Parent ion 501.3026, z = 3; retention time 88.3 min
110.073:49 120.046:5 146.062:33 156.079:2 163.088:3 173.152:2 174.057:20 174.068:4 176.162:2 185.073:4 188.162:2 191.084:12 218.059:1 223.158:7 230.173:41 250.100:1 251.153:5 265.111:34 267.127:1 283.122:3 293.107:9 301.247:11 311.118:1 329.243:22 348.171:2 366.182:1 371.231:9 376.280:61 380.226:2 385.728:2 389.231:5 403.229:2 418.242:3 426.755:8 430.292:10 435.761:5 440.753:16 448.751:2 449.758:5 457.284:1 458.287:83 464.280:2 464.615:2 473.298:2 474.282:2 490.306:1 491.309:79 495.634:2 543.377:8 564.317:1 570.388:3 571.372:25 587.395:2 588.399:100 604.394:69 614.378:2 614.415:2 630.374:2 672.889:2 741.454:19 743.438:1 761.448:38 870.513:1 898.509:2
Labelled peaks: 110.073 immonium H, 223.158 internal HL-CO, 230.173 intact tag, 251.153 internal HL, 301.247 a1, 329.243 b1, 366.182 internal HLD, 371.231 y4(2+), 376.280 y1, 430.292 a2, 440.753 b5-H2O(2+), 449.758 b5(2+), 458.287 b2, 473.298 y2-H2O, 474.282 y2-NH3, 491.309 y2, 543.377 a3, 571.372 b3, 604.394 y3, 741.454 y4, 743.438 b4-H2O, 761.448 b4, 870.513 a5, 898.509 b5
Ranked matches:
* [TMT6plex]-VELW[Trp->Kynurenin]HLDK[TMT6plex] - 90%
Modifications: a TMT 6/10/11-plex tag on the N-terminus, oxidation to kynurenine on W4 and a TMT 6/10/11-plex tag on K8
Molecular formula: C64[13C]8H114N14[15N]2O18
Calculated mass: 1500.8706 Da
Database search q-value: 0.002
From protein: Histone deacetylase superfamily (Dhaf_2733, B8FWE7)
Position in protein: 429-436
Organism: Desulfitobacterium hafniense

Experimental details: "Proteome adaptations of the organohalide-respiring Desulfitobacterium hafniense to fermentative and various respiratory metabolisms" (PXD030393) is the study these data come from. Organism(s): Desulfitobacterium hafniense DCB-2. Recorded for this sample: strain: DCB-2; material: cells; extract: OFF-Gel peptide fraction; fraction: 05. Digestion: trypsin. Fragment spectra were generated by HCD and measured on Orbitrap Fusion Lumos.